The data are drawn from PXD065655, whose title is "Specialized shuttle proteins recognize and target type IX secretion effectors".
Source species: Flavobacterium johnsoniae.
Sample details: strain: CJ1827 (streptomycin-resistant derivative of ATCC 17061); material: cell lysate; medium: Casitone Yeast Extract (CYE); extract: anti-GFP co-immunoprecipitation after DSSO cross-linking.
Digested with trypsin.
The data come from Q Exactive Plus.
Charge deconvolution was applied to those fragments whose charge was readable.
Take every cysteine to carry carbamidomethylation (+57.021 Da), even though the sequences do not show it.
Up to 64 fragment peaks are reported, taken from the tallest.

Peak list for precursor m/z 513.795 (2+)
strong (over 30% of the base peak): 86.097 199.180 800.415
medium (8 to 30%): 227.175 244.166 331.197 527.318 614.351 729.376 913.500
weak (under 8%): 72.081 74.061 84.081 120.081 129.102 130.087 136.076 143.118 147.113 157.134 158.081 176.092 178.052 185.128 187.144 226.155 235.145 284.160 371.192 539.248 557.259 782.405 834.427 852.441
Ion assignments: y1 at 147.113; y2 at 244.166; y3 at 331.197; y5 at 527.318; y6 at 614.351; y7 at 729.376; y8 at 800.415; y9 at 913.500; b2 at 227.175; y1-H2O at 129.102; y1-NH3 at 130.087; y2-H2O at 226.155; y8-H2O at 782.405; a2 at 199.180; internal IA-CO at 157.134; internal IA at 185.128; internal SPV at 284.160; internal SPVS at 371.192; Imm-V at 72.081; Imm-K-NH3 at 84.081; Imm-L/I at 86.097
Proposed peptides:
1. IIADSPVSPK 0.99
Calculated mass: 1025.5757 Da
Share of listed intensity explained: 93%
Backbone bonds with an ion: 8 of 9
Taxon: Flavobacterium johnsoniae
Measured neutral mass: 1025.575 Da
Residues the ladder does not order: P6-V7